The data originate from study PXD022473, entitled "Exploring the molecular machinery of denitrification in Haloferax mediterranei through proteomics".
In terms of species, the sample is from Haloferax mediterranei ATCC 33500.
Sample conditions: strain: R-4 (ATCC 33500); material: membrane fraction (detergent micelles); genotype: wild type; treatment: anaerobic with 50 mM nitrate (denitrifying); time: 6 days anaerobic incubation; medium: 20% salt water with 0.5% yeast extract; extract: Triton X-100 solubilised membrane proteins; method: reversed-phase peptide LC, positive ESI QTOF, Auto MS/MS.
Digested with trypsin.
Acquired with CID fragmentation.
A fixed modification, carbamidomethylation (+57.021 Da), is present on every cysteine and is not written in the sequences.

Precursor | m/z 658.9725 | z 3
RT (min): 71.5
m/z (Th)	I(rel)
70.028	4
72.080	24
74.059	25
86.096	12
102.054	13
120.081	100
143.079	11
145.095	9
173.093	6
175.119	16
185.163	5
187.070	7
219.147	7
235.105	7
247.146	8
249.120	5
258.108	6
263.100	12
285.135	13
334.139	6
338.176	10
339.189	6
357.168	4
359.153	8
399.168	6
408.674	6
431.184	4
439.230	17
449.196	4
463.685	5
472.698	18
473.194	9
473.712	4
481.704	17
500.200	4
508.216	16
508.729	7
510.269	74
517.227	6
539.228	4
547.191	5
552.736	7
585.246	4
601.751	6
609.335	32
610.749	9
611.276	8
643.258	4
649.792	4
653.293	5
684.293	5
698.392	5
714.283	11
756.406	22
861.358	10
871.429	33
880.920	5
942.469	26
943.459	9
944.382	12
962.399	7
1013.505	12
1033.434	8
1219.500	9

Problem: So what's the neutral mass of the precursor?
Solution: 1973.896 Da, from (m/z − 1.00728) × 3.

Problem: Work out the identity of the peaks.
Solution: 120.081: imm. F, 510.269: y_4, 871.429: y_7, 609.335: y_5, 942.469: y_8, 72.080: imm. V, 756.406: y_6, 472.698: b_8-H2O++, 439.230: y_3, 481.704: b_8++, 508.216: b_9-H2O++, 175.119: y_1, 285.135: b_2, 102.054: imm. E, 944.382: b_8-H2O, 1013.505: y_9, 263.100: DF internal, 714.283: b_6, 861.358: b_7, 473.194: b_8-NH3++, 1219.500: b_11, 1033.434: b_9, 247.146: FV internal, 552.736: b_10++, 962.399: b_8, 187.070: GE internal, 173.093: TA internal, 517.227: b_9++, 258.108: AAD internal, 334.139: ADF internal, 653.293: prec-NH3+++, 585.246: b_5, 431.184: b_7++

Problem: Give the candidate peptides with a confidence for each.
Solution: FHNGEEFTAADFVATYR (almost certain)

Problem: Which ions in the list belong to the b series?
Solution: b2, b5, b6, b7, b8, b9, b10 and b11.

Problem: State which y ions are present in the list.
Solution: y1, y3, y4, y5, y6, y7, y8 and y9.

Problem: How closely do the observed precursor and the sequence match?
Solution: Error in ppm: +2.5 (calculated m/z 658.9709).

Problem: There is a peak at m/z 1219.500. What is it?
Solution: Assignment for m/z 1219.500: b_11, i.e. the first 11 residues (FHNGEEFTAAD), charge 1+.